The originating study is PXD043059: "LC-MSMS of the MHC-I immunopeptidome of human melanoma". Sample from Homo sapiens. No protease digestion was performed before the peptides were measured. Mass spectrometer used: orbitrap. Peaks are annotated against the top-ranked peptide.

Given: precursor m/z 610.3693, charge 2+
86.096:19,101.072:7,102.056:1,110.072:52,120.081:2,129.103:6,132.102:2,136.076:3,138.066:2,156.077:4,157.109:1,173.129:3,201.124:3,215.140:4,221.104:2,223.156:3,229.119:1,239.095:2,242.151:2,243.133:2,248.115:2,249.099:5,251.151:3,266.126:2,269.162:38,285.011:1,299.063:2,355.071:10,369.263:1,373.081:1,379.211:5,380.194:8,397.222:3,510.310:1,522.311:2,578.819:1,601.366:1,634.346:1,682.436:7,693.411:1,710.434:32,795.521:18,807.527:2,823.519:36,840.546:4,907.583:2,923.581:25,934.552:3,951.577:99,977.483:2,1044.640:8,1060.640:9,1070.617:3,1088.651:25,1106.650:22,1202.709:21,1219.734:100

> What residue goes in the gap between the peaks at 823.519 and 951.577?
The difference is 128.058, which corresponds to glutamine (Q), residue mass 128.059.

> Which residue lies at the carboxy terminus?
L/I = leucine or isoleucine.

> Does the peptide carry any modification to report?
No reportable modification.

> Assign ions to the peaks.
132.102 [y(1)], 269.162 [y(2)], 397.222 [y(3)], 510.310 [y(4)], 369.263 [b(3)], 710.434 [b(7)], 823.519 [b(8)], 951.577 [b(9)], 251.151 [y(2)-H2O], 379.211 [y(3)-H2O], 380.194 [y(3)-NH3], 693.411 [b(7)-NH3], 934.552 [b(9)-NH3], 1070.617 [b(10)-H2O], 682.436 [a(7)], 795.521 [a(8)], 923.581 [a(9)], 601.366 [prec-H2O++], 1219.734 [prec], 242.151 [internal IQ], 266.126 [internal QH], 86.096 [Imm-L/I], 101.072 [Imm-Q], 110.072 [Imm-H]

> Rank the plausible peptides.
RLVQGGVIQHI
Confidence in the match: 99%

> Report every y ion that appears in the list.
y1, y2, y3 and y4.

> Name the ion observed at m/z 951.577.
The ion b(9) accounts for m/z 951.577: the first 9 residues (RLVQGGVIQ), charge 1+.

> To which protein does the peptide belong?
Lysosomal cholesterol signaling protein (GPR155, Q7Z3F1), residues 808 to 818.

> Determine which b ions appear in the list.
b3, b7, b8 and b9.